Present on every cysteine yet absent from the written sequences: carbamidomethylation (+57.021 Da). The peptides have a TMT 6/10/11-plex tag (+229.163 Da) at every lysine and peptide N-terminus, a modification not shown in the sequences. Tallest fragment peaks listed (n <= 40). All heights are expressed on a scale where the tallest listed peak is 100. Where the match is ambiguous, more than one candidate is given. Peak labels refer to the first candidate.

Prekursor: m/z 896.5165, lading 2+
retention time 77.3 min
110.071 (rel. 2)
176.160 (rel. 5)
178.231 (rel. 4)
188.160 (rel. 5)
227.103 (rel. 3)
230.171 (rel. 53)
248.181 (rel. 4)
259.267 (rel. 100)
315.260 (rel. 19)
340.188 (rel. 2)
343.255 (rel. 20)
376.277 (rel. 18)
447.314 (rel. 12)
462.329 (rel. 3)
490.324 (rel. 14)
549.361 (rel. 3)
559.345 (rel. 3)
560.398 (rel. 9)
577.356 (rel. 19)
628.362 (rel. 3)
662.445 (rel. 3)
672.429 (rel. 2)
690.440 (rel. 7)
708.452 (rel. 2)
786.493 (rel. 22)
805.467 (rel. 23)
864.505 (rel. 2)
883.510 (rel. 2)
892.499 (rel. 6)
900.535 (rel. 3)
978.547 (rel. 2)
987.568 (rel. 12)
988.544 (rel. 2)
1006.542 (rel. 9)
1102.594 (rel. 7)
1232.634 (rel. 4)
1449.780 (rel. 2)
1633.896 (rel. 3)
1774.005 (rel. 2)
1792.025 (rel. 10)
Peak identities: 230.171 (whole tag), 805.467 (b5), 786.493 (y5), 343.255 (b1), 577.356 (b3), 315.260 (a1), 376.277 (y1), 490.324 (b2), 447.314 (y2), 987.568 (y7), 1792.025 (precursor), 1006.542 (b7), 560.398 (y3), 1102.594 (y8), 690.440 (b4), 892.499 (b6), 1232.634 (b9), 549.361 (a3), 227.103 (int(PE)), 559.345 (b3-H2O), 900.535 (y6), 662.445 (a4), 462.329 (a2), 1449.780 (y11), 978.547 (a7), 340.188 (int(PEL)), 672.429 (b4-H2O), 883.510 (y6-NH3), 864.505 (a6)
ID: IFSLN[Deamidated]SNPELAK
P(correct): 99%
Theoretical neutral mass: 1791.0184 Da
Bond coverage: 10 of 11
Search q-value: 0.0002
Protein match: Ribose-phosphate pyrophosphokinase (prs, P14193)
Position in protein: 12-23
Residues whose order the peaks leave open: P8-E9

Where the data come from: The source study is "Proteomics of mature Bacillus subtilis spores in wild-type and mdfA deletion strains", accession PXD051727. The sample was taken from Bacillus subtilis PY79. Conditions of this sample: strain: PY79; material: mature spores; extract: high pH reversed-phase peptide fraction; fraction: 5. Digestion of the proteins employed trypsin. Instrument: Orbitrap Fusion.